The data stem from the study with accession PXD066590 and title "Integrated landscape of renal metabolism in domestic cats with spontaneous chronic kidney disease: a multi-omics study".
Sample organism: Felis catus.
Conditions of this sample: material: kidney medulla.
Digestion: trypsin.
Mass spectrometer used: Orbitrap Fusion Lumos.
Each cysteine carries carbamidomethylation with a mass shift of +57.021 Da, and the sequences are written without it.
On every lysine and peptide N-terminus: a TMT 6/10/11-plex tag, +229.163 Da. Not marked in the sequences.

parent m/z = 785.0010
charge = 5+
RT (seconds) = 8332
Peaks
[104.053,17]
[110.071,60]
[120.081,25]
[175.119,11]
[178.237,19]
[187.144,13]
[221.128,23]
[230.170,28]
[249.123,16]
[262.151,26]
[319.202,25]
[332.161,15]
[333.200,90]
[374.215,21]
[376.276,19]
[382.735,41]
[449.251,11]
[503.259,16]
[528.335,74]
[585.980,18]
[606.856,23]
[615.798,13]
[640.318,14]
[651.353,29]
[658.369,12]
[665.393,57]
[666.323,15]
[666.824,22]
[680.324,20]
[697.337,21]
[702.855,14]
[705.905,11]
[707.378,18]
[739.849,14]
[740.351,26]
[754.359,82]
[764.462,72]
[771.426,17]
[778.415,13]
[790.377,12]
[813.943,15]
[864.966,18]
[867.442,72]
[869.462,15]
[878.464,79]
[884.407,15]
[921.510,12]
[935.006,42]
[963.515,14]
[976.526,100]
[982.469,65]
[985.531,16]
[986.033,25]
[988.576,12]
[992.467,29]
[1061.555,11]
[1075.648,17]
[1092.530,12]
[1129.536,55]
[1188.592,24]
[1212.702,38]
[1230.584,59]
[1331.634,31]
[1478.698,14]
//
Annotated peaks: 175.12 y1 | 374.22 y3 | 503.26 y4 | 640.32 y5 | 697.34 y6 | 754.36 y7 | 867.44 y8 | 982.47 y9 | 1129.54 y10 | 1230.58 y11 | 615.80 y11^2 | 1331.63 y12 | 666.32 y12^2 | 1478.70 y13 | 739.85 y13^2 | 790.38 y14^2 | 884.41 y16^2 | 528.34 b3 | 665.39 b4 | 333.20 b4^2 | 764.46 b5 | 382.74 b5^2 | 1075.65 b8 | 1212.70 b9 | 606.86 b9^2 | 705.91 b11^2 | 813.94 b13^2 | 878.46 b14^2 | 585.98 b14^3 | 935.01 b15^2 | 985.53 b16^2 | 869.46 b14-H2O^2 | 976.53 b16-H2O^2 | 221.13 internal TF-CO | 249.12 internal TF | 449.25 internal PTLH | 104.05 imm(M) | 110.07 imm(H) | 120.08 imm(F) | 230.17 tag ion | 666.82 y12^2 iso1 | 740.35 y13^2 iso1 | 986.03 b16^2 iso1
Potential peptides:
* LGQHVPTLHPTSEELTIAGMTFTTFDLGGHEQAR [high]
Elemental formula: C170[13C]4H271N46[15N]O54S
Error: -1.1 ppm
Explained intensity: 80%
Backbone bonds with an ion: 24 of 33
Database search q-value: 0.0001
Measured neutral mass: 3919.969 Da